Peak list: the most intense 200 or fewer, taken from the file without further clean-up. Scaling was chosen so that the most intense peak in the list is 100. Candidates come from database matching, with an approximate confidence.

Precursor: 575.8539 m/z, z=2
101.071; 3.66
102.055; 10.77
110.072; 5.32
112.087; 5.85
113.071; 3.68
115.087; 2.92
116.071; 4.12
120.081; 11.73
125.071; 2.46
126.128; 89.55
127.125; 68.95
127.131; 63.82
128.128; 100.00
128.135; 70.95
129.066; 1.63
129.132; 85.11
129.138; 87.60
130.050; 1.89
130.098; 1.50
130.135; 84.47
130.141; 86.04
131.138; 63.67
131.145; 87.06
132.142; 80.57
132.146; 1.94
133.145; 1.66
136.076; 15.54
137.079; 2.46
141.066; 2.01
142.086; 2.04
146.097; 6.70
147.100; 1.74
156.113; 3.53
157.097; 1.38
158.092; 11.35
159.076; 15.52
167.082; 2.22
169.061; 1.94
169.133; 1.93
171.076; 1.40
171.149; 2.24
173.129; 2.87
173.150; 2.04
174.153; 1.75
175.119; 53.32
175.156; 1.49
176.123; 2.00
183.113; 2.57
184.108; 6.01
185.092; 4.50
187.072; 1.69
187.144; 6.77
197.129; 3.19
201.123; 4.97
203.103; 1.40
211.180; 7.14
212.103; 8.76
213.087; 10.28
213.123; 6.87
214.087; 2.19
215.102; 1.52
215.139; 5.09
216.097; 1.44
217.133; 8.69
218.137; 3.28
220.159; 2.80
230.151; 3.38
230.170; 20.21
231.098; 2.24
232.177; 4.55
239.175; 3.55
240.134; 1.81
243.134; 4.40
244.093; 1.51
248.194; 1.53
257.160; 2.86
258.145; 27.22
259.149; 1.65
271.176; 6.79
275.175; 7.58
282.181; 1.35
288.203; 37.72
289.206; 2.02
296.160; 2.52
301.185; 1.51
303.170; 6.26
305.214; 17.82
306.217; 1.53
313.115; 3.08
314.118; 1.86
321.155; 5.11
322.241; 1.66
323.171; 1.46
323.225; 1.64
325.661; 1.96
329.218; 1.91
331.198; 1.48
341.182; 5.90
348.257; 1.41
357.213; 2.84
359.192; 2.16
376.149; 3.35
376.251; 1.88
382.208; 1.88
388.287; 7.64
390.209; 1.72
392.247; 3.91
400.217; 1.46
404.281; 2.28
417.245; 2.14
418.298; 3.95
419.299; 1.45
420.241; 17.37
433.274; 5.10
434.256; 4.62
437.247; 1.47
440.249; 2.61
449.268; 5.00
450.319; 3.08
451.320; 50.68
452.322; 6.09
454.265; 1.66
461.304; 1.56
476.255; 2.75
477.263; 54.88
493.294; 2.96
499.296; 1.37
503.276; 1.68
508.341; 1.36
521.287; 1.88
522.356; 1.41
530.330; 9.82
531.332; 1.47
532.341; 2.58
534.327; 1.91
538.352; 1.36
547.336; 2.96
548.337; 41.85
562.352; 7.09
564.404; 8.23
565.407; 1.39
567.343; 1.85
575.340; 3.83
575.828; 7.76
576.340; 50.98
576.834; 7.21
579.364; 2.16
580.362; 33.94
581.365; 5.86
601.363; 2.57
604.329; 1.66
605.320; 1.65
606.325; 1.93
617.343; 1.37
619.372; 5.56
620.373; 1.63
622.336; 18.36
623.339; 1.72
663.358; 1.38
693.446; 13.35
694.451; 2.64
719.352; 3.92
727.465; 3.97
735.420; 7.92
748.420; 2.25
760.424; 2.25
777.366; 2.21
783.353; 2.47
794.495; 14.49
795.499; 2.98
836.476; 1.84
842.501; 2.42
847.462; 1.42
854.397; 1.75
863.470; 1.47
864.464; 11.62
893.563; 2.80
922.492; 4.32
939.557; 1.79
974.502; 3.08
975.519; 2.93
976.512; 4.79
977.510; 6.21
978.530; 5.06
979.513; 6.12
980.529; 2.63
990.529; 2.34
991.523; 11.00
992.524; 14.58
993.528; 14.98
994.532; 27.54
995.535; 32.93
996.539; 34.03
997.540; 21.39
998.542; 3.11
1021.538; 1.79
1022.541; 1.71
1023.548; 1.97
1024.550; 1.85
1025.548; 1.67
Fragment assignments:
102.055,immonium E
126.128,tag reporter
127.125,tag reporter
127.131,tag reporter
128.128,tag reporter
128.135,tag reporter
129.132,tag reporter
129.138,tag reporter
130.135,tag reporter
130.141,tag reporter
131.138,tag reporter
131.145,tag reporter
132.142,tag reporter
132.146,tag reporter
133.145,tag reporter
141.066,b2-H2O
159.076,b2
230.151,a3
240.134,b3-H2O
258.145,b3
259.149,b3 iso1
305.214,intact tag
306.217,intact tag iso1
329.218,a4
357.213,b4
440.249,b5-H2O
451.320,y1
452.322,y1 iso1
562.352,y2-H2O
567.343,p-NH3(2+)
580.362,y2
581.365,y2 iso1
693.446,y3
694.451,y3 iso1
794.495,y4
795.499,y4 iso1
893.563,y5
Candidates, best first:
* TGVVTIEK(+304.21) (99%)
Mods: a TMTpro tag on K8 | Monoisotopic mass: 1149.6930 Da | Mass error: +0.2 ppm | Matched intensity: 56% | Residues whose order the peaks leave open: T1-G2

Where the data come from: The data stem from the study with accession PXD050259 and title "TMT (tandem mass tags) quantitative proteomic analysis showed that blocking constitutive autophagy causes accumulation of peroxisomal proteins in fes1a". The origin of the sample is Arabidopsis thaliana. The sample: material: seedlings; medium: MS solid medium. Proteins were subjected to digestion with trypsin. For these measurements the instrument was Q Exactive HF and fragmentation was done by HCD.